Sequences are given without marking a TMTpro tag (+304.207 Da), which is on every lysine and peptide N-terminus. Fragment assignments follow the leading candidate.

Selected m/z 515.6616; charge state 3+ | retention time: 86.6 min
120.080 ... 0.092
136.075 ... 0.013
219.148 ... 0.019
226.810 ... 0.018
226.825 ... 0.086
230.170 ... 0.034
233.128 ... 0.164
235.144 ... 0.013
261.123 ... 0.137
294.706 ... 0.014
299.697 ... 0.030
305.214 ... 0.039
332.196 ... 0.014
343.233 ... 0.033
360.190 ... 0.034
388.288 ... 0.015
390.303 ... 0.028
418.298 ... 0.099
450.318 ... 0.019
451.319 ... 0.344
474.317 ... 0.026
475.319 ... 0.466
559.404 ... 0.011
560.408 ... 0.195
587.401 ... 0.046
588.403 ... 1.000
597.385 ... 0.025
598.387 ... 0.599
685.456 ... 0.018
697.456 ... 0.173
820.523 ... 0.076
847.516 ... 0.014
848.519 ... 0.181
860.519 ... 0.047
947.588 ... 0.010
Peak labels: y1 +K at 451.319 | y2 +F at 598.387 | y2++ at 299.697 | y3 +V at 697.456 | y4 +Y at 860.519 | b1 +L at 418.298 | b2 +G at 475.319 | b3 +I at 588.403 | b4 +P at 685.456 | b5 +Y at 848.519 | b6 +V at 947.588 | a1 at 390.303 | a3 at 560.408 | a5 at 820.523 | int PY-CO at 233.128 | int PY at 261.123 | int PYV at 360.190 | Imm-F at 120.080 | Imm-Y at 136.075 | intact tag at 305.214
Candidates, best first:
1. LGIPYVFK | 99%
Share of listed intensity explained: 91% | Backbone bonds with an ion: 7 of 7 | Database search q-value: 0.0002

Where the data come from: Digestion enzyme: trypsin. Instrument of acquisition: Orbitrap Fusion Lumos.